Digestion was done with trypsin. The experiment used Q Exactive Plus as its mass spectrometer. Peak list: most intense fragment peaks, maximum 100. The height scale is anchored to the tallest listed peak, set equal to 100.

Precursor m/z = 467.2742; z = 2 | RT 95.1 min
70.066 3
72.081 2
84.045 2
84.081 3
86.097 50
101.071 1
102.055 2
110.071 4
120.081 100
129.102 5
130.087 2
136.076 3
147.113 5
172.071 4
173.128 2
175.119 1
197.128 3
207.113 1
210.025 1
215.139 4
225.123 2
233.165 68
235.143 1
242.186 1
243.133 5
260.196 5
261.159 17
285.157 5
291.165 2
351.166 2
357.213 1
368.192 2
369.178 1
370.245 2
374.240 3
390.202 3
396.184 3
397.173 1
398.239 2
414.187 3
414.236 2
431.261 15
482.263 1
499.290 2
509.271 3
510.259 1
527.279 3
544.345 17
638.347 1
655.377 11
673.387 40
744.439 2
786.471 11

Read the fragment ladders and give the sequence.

The precursor, m/z 467.2742 with charge state 2+, has neutral mass 932.534 Da.

y series (read from the C-terminus; start 19.018, water plus a proton):
y1 147.113: +128.095 = K
y2 260.196: +113.083 = L/I
y3 374.240: +114.044 = N
y4 431.261: +57.021 = G
y5 544.345: +113.084 = L/I
y6 673.387: +129.042 = E
y7 786.471: +113.084 = L/I
From the last y ion to the whole peptide (MH+): 147.07 = F

b ladder as read from the N-terminus, with a proton (1.007) as the base:
b2 261.159: +260.152 = a gap that may be F + L/I (this step gives no order)
b3 390.202: +129.043 = E

The peptide comes out as FLEIGNLK, calculated mass 932.533 Da. The steps do not tell L from I, so the letters chosen there are not shown by the ladders.

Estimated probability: 99%
Fragment ions: 120.081: F immonium | 233.165: a2 | 86.097: L/I immonium | 673.387: y6 | 544.345: y5 | 261.159: b2 | 431.261: y4 | 655.377: y6-H2O | 786.471: y7 | 147.113: y1 | 260.196: y2 | 285.157: int IGN | 129.102: y1-H2O | 243.133: int LE | 215.139: int LE-CO | 172.071: int GN | 84.081: K-NH3 immonium | 374.240: y3 | 390.202: b3 | 414.236: y4-NH3 | 84.045: E-H2O immonium | 102.055: E immonium | 130.087: y1-NH3 | 225.123: int LE-H2O | 398.239: int IGNL | 357.213: y3-NH3 | 242.186: y2-H2O